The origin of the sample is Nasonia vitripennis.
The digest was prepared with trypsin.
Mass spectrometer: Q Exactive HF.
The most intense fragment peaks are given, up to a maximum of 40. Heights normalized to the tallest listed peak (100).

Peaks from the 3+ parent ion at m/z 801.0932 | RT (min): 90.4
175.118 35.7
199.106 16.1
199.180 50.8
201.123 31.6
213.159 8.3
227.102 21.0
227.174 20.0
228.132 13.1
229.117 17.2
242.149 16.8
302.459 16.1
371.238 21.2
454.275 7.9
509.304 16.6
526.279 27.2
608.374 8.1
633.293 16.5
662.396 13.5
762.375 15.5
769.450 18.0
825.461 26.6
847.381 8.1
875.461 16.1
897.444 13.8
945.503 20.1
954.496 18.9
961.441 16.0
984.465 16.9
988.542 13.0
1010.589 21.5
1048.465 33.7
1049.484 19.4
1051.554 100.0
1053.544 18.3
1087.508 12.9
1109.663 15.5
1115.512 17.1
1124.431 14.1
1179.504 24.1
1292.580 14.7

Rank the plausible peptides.
1. IIGFAPGLLQVIMSNDVDM[+15.9949]PVR	firm

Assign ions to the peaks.
175.118 y1 | 199.180 a2 | 227.174 b2 | 371.238 y3 | 454.275 y4-64 | 509.304 internal PGLLQ | 608.374 internal PGLLQV | 633.293 y5 | 769.450 b8 | 847.381 y7 | 961.441 y8 | 984.465 y9-64 | 1010.589 b10 | 1048.465 y9 | 1109.663 b11 | 1115.512 y10-64 | 1179.504 y10 | 1292.580 y11
Looks chimeric with: VFIMDNC[+57.0215]EDLIPEYLNFIR (3+, m/z 801.06): 662.396 y5 | 825.461 y6 | 954.496 y7 | 1051.554 y8 | 1124.431 b9